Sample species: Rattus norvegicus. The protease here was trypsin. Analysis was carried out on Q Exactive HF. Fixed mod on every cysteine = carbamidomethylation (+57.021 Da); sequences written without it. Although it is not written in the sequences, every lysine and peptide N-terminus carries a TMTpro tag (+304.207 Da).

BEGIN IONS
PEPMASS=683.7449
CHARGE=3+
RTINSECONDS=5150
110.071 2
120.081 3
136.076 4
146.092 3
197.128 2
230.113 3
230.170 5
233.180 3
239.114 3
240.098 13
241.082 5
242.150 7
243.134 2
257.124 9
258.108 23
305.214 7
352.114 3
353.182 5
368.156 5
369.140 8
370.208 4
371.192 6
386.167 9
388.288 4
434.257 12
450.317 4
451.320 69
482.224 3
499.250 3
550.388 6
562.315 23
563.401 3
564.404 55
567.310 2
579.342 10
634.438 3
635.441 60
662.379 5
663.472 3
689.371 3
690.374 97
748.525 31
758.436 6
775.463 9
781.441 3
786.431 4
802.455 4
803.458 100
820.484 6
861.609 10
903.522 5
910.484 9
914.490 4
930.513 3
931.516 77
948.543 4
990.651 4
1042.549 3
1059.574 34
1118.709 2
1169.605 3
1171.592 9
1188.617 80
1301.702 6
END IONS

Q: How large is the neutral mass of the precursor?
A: 2048.213 Da, from (m/z − 1.00728) × 3.

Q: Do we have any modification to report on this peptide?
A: No, none.

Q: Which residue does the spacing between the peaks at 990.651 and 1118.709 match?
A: The two peaks differ by 128.058; this matches glutamine (Q), residue mass 128.059.

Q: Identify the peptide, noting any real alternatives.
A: EQQLQQELLALK - very strong

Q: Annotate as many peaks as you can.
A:
230.113: int QE-CO
240.098: int QE-H2O
242.150: int QL
243.134: int EL
257.124: int QQ
258.108: int QE
305.214: tag ion
353.182: int QEL-H2O
368.156: int QQE-H2O
370.208: int QQL
371.192: int QEL
386.167: int QQE
434.257: b_1
451.320: y_1
499.250: int LQQE
562.315: b_2
564.404: y_2
635.441: y_3
662.379: a_3
690.374: b_3
748.525: y_4
775.463: a_4
786.431: b_4-NH3
803.458: b_4
861.609: y_5
903.522: a_5
914.490: b_5-NH3
931.516: b_5
990.651: y_6
1042.549: b_6-NH3
1059.574: b_6
1118.709: y_7
1171.592: b_7-NH3
1188.617: b_7
1301.702: b_8

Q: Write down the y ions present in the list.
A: y1, y2, y3, y4, y5, y6 and y7.

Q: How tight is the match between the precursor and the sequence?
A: A theoretical m/z of 683.7448 puts the error at +0.1 ppm.

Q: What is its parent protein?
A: Histone deacetylase 4 (Hdac4, Q99P99), residues 67 to 78.

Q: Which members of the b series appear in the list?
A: b1, b2, b3, b4, b5, b6, b7 and b8.